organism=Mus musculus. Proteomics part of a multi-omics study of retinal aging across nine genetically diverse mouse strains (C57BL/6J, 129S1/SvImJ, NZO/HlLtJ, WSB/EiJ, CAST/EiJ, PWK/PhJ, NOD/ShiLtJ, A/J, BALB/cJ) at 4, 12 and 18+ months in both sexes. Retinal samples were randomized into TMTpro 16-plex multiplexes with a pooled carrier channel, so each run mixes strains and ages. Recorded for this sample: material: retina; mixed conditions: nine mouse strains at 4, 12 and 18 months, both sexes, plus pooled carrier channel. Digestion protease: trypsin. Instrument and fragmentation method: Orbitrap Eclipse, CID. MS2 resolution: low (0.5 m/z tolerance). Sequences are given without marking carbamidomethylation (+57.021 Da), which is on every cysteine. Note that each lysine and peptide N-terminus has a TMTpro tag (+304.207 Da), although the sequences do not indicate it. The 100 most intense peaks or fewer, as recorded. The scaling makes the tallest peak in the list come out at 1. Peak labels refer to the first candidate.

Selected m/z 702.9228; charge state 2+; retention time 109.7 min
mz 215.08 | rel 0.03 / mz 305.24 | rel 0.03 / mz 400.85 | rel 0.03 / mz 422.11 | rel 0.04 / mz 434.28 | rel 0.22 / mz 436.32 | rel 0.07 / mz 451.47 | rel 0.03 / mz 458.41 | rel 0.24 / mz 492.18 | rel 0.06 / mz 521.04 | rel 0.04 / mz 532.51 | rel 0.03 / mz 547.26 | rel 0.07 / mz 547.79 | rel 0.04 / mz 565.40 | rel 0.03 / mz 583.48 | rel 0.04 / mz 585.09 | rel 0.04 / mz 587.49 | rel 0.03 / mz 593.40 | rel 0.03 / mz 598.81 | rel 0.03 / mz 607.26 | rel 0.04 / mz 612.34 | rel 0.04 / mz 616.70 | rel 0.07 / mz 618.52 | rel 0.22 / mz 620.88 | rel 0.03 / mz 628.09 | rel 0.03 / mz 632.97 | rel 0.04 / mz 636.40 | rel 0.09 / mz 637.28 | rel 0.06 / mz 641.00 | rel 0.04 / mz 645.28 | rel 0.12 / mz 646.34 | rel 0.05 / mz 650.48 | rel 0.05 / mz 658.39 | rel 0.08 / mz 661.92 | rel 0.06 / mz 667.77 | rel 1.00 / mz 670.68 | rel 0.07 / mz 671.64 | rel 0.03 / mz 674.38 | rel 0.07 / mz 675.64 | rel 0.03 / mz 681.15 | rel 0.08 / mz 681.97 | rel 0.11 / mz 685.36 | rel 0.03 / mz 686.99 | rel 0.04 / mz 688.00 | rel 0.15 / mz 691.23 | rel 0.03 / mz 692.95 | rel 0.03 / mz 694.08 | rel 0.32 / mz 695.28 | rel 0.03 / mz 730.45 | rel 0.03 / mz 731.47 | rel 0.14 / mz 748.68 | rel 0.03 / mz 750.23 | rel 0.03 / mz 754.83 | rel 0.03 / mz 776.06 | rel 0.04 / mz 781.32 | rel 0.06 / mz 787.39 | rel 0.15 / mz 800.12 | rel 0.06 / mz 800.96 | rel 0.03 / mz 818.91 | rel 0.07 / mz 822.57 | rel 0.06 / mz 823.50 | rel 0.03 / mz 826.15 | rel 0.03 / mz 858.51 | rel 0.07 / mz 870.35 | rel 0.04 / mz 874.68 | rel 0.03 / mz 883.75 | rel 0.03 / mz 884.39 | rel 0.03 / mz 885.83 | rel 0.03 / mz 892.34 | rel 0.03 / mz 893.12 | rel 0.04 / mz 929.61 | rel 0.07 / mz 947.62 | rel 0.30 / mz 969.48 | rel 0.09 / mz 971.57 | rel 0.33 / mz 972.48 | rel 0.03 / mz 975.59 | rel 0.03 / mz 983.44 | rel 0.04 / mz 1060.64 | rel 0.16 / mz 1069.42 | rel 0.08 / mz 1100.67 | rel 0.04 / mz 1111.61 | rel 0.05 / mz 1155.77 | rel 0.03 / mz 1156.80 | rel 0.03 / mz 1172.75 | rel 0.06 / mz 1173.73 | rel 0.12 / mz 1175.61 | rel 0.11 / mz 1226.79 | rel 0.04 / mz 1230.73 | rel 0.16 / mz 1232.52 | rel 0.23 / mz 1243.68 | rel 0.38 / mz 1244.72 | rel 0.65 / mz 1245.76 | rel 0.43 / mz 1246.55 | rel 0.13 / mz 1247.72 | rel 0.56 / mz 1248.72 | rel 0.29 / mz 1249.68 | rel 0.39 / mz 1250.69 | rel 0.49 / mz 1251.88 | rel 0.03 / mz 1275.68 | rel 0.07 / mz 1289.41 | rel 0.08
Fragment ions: 215.08 y2-NH3; 434.28 b1; 458.41 y4; 547.26 b2; 618.52 b3; 674.38 y6; 694.08 precursor-H2O^2; 731.47 b4; 787.39 y7; 858.51 y8; 929.61 b6-H2O; 947.62 b6; 971.57 y9; 972.48 y9 iso1; 1060.64 b7; 1155.77 b8-H2O; 1173.73 b8; 1230.73 b9
Proposed peptide: ELALSELLGR (0.99)
PTMs: only the fixed ones
Molecular formula: C56[13C]7H110N14[15N]2O19
Monoisotopic mass: 1403.8309 Da
Precursor error: +0.1 ppm
Intensity explained: 25%
Cleavages seen: 8 of 9
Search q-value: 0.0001
Source protein: Winged helix repair factor 1 (Whr1, Q9JHN8)
Location: 206-215